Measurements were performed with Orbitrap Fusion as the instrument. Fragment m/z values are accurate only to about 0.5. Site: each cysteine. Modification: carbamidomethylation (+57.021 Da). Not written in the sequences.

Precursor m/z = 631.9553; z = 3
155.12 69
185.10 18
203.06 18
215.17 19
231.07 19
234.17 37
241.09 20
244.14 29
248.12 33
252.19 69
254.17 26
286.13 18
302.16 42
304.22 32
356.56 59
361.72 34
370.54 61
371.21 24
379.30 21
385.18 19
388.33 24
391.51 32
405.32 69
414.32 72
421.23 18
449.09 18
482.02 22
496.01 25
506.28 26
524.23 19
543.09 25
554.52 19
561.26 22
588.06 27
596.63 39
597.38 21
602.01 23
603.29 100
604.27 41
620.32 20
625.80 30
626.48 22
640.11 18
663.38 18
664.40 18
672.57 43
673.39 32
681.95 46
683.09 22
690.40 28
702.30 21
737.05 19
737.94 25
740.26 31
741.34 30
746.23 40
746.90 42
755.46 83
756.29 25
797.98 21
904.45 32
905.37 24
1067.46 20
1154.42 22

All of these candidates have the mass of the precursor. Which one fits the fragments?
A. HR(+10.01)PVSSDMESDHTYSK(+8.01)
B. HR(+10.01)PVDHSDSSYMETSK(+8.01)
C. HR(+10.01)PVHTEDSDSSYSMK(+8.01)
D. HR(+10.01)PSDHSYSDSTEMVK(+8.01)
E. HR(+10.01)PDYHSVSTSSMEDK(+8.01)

Candidate D. Matched b and y ion counts: 8 for A, 6 for B, 5 for C, 20 for D and 5 for E.

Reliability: confident, 99%
Peak annotations:
- 155.12: y(1)
- 254.17: y(2)
- 286.13: b(2)-H2O
- 302.16: b(5) 2+
- 304.22: b(2)
- 385.18: y(3)
- 414.32: b(7) 2+
- 496.01: b(8) 2+
- 596.63: b(10) 2+
- 603.29: b(5)
- 604.27: b(5) M+1
- 681.95: b(12)-H2O 2+
- 702.30: y(6)
- 740.26: b(6)
- 755.46: b(13) 2+
- 904.45: y(8)
- 1067.46: y(9)
- 1154.42: y(10)